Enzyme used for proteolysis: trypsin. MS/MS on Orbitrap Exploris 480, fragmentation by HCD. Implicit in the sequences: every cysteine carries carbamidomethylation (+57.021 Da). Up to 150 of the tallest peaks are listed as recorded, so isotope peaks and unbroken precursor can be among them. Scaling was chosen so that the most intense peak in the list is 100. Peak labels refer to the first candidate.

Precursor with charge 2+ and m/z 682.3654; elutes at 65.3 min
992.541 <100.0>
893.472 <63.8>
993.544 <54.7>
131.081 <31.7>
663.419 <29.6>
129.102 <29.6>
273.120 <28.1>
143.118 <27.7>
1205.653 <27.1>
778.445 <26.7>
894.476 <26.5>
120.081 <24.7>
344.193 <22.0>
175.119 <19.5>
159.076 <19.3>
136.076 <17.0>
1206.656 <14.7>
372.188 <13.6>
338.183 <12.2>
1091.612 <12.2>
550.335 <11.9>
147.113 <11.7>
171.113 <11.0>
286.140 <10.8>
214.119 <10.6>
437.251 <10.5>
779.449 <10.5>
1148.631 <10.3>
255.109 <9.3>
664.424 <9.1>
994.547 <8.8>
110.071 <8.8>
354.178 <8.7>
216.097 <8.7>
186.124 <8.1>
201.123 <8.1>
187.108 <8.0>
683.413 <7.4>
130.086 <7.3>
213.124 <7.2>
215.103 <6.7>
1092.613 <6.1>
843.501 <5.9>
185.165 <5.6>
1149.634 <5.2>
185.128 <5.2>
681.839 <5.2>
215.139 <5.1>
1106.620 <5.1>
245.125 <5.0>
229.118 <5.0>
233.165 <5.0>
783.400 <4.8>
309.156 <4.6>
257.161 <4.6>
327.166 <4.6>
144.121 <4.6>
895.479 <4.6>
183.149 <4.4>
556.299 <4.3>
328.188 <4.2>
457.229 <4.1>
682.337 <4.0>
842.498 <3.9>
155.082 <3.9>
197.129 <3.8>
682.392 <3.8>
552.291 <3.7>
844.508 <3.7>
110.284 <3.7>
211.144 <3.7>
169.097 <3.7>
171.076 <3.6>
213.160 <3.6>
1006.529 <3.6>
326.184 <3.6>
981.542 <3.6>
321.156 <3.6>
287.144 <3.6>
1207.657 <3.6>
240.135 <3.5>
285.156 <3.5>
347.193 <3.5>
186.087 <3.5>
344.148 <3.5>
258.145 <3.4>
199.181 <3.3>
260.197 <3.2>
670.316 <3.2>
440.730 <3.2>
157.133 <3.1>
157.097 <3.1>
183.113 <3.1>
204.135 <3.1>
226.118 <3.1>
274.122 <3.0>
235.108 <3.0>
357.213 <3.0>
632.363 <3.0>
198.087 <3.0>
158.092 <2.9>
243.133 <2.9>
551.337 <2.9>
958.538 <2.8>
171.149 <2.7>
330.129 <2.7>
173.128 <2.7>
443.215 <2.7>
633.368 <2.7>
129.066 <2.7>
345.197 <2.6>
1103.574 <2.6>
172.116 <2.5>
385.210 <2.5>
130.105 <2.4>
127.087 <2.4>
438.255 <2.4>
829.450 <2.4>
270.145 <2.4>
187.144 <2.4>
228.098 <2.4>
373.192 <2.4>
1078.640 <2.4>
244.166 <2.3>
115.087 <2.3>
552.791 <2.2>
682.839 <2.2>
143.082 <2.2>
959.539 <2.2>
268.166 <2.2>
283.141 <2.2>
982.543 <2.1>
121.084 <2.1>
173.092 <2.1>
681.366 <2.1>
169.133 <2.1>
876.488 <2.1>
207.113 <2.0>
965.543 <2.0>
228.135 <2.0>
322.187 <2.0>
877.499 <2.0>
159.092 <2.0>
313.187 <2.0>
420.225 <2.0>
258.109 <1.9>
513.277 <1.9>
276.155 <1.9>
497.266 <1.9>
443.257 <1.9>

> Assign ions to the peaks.
175.119 y1 +R, 338.183 y2 +Y, 437.251 y3 +V, 550.335 y4 +L, 663.419 y5 +L, 778.445 y6 +D, 893.472 y7 +D, 992.541 y8 +V, 1091.612 y9 +V, 1148.631 y10 +G, 1205.653 y11 +G, 159.076 b2 +SA, 216.097 b3 +G, 273.120 b4 +G, 372.188 b5 +V, 158.092 y1-NH3, 321.156 y2-NH3, 420.225 y3-NH3, 198.087 b3-H2O, 255.109 b4-H2O, 354.178 b5-H2O, 131.081 a2, 245.125 a4, 344.193 a5, 129.066 int. AG, 129.102 int. GV-CO, 157.097 int. GV, 185.165 int. LV-CO, 186.087 int. AGG, 187.108 int. VD-CO, 201.123 int. DL-CO, 213.160 int. LV, 214.119 int. GGV, 215.103 int. VD, 229.118 int. DL, 285.156 int. AGGV, 313.187 int. GGVV, 330.129 int. VDD, 344.148 int. DDL, 443.215 int. VDDL, 457.229 int. DDLL, 136.076 imm. Y, 130.105 int. GV-CO+i, 274.122 b4+i, 345.197 a5+i, 373.192 b5+i, 438.255 y3+i, 551.337 y4+i, 664.424 y5+i, 779.449 y6+i, 894.476 y7+i, 895.479 y7+2i, 993.544 y8+i, 994.547 y8+2i, 1092.613 y9+i, 1149.634 y10+i, 1206.656 y11+i, 1207.657 y11+2i

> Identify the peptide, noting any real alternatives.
{"SAGGVVDDLLVYR": "99%"}

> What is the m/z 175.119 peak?
Assignment for m/z 175.119: y1, i.e. the last residue (R), charge 1+.

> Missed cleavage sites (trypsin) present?
No missed sites.